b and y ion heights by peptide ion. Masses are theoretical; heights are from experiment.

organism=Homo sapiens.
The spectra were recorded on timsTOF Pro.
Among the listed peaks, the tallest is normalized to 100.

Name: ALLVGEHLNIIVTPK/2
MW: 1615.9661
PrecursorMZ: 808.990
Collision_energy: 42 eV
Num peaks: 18
244.17 100 y2+
298.21 53 b3+
345.21 58 y3+
444.28 48 y4+
557.37 43 y5+
583.34 36 b6+
670.45 7 y6+
720.40 16 b7+
784.49 47 y7+
897.58 26 y8+
947.53 44 b9+
1034.64 69 y9+
1060.61 35 b10+
1163.68 53 y10+
1173.70 46 b11+
1220.70 43 y11+
1319.77 22 y12+
1373.82 56 b13+

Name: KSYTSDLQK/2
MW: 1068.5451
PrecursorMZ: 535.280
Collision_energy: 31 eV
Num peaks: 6
682.30 100 b6+
691.36 40 y6+
795.39 73 b7+
854.43 32 y7+
923.45 32 b8+
941.46 15 y8+

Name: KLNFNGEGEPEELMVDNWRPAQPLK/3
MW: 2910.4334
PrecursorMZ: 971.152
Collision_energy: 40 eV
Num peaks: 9
356.23 37 b3+
357.25 82 y3+
503.30 57 b4+
555.31 100 y9++
617.34 32 b5+
674.36 19 b6+
1130.03 63 b19++
1148.06 53 y20++
1224.65 79 y10+

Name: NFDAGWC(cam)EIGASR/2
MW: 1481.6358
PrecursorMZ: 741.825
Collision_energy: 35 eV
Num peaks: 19
262.12 22 b2+
262.15 19 y2+
333.19 28 y3+
377.15 28 b3+
390.21 40 y4+
448.18 20 b4+
503.29 100 y5+
505.20 54 b5+
632.34 39 y6+
691.28 29 b6+
792.37 56 y7+
851.31 26 b7+
978.45 89 y8+
980.36 10 b8+
1035.47 32 y9+
1093.44 12 b9+
1106.50 10 y10+
1221.50 23 b11+
1221.53 56 y11+

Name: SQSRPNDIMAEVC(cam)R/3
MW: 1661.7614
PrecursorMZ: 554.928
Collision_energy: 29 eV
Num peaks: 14
335.15 44 y2+
434.22 44 y3+
459.23 40 b4+
556.28 22 b5+
563.26 40 y4+
634.30 100 y5+
670.33 22 b6+
724.34 32 y12++
765.34 44 y6+
785.35 100 b7+
788.37 34 y13++
878.42 24 y7+
898.44 44 b8+
1029.48 19 b9+

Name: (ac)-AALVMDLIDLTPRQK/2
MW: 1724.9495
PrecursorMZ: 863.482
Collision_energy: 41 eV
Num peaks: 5
275.17 49 y2+
298.18 44 b3+
528.33 100 y4+
869.48 36 b8+
1295.69 44 b12+

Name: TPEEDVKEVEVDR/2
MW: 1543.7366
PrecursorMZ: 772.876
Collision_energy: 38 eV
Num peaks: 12
389.21 84 y3+
457.19 75 b4+
518.26 78 y4+
572.22 52 b5+
617.33 100 y5+
671.29 66 b6+
746.37 89 y6+
799.38 93 b7+
874.46 73 y7+
973.53 35 y8+
1217.60 52 y10+
1346.64 44 y11+

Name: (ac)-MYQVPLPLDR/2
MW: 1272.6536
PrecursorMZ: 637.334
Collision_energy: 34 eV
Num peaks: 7
337.12 29 b2+
500.28 59 y4+
564.25 27 b4+
613.37 15 y5+
710.42 100 y6+
809.49 38 y7+
937.55 46 y8+

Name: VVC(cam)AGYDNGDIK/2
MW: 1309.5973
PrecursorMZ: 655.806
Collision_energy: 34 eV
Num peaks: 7
260.20 90 y2+
546.29 97 y5+
661.32 100 y6+
824.38 97 y7+
881.40 90 y8+
952.44 60 y9+
1112.47 67 y10+

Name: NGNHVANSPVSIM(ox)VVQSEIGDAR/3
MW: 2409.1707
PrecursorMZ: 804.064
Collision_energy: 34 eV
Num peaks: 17
361.18 77 y3+
418.20 29 y4+
487.75 61 y9++
531.29 31 y5+
610.80 74 y11++
667.34 33 y12++
747.36 27 y7+
832.41 32 b16++
875.42 27 y8+
940.45 100 b18++
974.49 35 y9+
990.48 14 b10+
1073.56 46 y10+
1077.51 27 b11+
1220.59 31 y11+
1333.68 34 y12+
1535.76 26 b15+

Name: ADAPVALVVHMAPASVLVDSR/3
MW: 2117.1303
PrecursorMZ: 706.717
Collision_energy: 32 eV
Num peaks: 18
262.15 53 y2+
355.16 45 b4+
589.33 54 y5+
641.83 58 y12++
688.40 36 y6+
737.42 47 b8+
775.43 80 y7+
797.44 31 y15++
832.96 44 y16++
882.50 63 y17++
931.02 40 y18++
943.52 39 y9+
966.54 100 y19++
1014.56 68 y10+
1024.05 46 y20++
1145.60 17 y11+
1282.66 21 y12+
1664.92 27 y16+